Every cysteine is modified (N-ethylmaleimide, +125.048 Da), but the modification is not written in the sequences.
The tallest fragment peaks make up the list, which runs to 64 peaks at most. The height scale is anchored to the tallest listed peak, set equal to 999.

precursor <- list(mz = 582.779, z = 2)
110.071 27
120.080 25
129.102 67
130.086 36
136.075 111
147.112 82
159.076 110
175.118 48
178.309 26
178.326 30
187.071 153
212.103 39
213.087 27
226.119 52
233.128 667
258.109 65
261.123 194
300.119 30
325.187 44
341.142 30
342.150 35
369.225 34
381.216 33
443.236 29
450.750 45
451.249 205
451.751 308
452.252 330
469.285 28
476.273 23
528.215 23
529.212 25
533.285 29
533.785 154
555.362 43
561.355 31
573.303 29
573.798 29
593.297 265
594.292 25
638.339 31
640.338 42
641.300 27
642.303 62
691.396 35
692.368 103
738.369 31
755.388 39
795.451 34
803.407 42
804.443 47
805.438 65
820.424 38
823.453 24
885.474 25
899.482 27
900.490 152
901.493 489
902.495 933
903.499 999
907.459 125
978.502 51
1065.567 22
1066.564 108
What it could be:
1. DAASQVPDFSK [99%]
Modifications: none; Molecular formula: C50H77N13O19; Explained intensity: 17%; Observed mass: 1163.543 Da; Order taken from the database: D1-A2, P7-D8, F9-S10
Peak annotations: 120.080 is immonium F, 129.102 is y1-H2O, 130.086 is y1-NH3, 147.112 is y1, 159.076 is a2, 187.071 is b2, 258.109 is b3, 381.216 is y3, 593.297 is y5, 692.368 is y6, 803.407 is y7-NH3, 820.424 is y7, 907.459 is y8, 978.502 is y9

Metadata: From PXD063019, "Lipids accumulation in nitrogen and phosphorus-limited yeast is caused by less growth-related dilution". Organisms in this study: Yarrowia lipolytica and Rhodotorula toruloides. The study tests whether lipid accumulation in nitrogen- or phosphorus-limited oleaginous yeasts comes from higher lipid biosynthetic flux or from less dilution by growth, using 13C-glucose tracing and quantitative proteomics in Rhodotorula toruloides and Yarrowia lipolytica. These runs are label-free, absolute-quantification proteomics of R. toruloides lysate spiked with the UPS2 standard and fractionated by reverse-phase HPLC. Protease used: trypsin. How were the ions fragmented? By HCD.